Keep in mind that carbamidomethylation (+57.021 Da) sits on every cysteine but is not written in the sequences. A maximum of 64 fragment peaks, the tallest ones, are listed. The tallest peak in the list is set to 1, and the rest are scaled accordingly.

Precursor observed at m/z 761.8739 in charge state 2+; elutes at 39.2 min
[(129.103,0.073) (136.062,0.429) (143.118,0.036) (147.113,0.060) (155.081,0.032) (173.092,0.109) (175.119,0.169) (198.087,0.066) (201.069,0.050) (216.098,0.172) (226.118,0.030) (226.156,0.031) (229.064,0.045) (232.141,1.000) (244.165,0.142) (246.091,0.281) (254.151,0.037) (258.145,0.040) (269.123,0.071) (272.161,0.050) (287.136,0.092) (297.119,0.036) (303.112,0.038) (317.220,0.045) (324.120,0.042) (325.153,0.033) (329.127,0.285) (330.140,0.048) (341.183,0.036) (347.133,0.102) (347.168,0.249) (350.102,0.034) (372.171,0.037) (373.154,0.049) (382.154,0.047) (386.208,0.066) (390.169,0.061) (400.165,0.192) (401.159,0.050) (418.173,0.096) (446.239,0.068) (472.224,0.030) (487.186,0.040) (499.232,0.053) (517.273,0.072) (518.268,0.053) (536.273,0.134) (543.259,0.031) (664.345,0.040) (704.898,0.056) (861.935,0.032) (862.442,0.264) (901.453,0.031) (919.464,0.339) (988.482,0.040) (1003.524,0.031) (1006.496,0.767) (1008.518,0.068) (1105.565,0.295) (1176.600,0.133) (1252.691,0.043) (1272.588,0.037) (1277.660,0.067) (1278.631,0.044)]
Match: MNTAVSGPTFAVN[Deamidated]GR (99%)
Molecular formula: C64H103N19O22S | Calculated monoisotopic mass: 1521.7246 Da | Mass error: +5.7 ppm | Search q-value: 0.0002 | Measured neutral mass: 1521.733 Da
Fragment ions:
[(129.103,0.073)[unassigned] (136.062,0.429)[unassigned] (143.118,0.036)[unassigned] (147.113,0.060)[unassigned] (155.081,0.032)[int(GP)] (173.092,0.109)[int(TA)] (175.119,0.169)[y1] (198.087,0.066)[int(NT-H2O)] (201.069,0.050)[unassigned] (216.098,0.172)[int(NT)] (226.118,0.030)[unassigned] (226.156,0.031)[unassigned] (229.064,0.045)[b2-NH3] (232.141,1.000)[y2] (244.165,0.142)[unassigned] (246.091,0.281)[b2] (254.151,0.037)[int(TAV-H2O)] (258.145,0.040)[int(AVS)] (269.123,0.071)[int(NTA-H2O)] (272.161,0.050)[int(TAV)] (287.136,0.092)[int(NTA)] (297.119,0.036)[unassigned] (303.112,0.038)[unassigned] (317.220,0.045)[unassigned] (324.120,0.042)[unassigned] (325.153,0.033)[unassigned] (329.127,0.285)[b3-H2O] (330.140,0.048)[y3-NH3] (341.183,0.036)[int(VSGP)] (347.133,0.102)[unassigned] (347.168,0.249)[y3] (350.102,0.034)[unassigned] (372.171,0.037)[unassigned] (373.154,0.049)[unassigned] (382.154,0.047)[unassigned] (386.208,0.066)[unassigned] (390.169,0.061)[unassigned] (400.165,0.192)[b4-H2O] (401.159,0.050)[unassigned] (418.173,0.096)[b4] (446.239,0.068)[y4] (472.224,0.030)[unassigned] (487.186,0.040)[unassigned] (499.232,0.053)[b5-H2O] (517.273,0.072)[y5] (518.268,0.053)[unassigned] (536.273,0.134)[unassigned] (543.259,0.031)[unassigned] (664.345,0.040)[y6] (704.898,0.056)[unassigned] (861.935,0.032)[unassigned] (862.442,0.264)[y8] (901.453,0.031)[y9-H2O] (919.464,0.339)[y9] (988.482,0.040)[y10-H2O] (1003.524,0.031)[unassigned] (1006.496,0.767)[y10] (1008.518,0.068)[unassigned] (1105.565,0.295)[y11] (1176.600,0.133)[y12] (1252.691,0.043)[unassigned] (1272.588,0.037)[unassigned] (1277.660,0.067)[y13] (1278.631,0.044)[unassigned]]

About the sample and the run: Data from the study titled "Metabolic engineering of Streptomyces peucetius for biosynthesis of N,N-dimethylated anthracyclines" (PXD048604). Sample origin: Streptomyces peucetius subsp. caesius. Proteolysis was carried out with trypsin. Note that the data were acquired on Q Exactive HF with HCD fragmentation.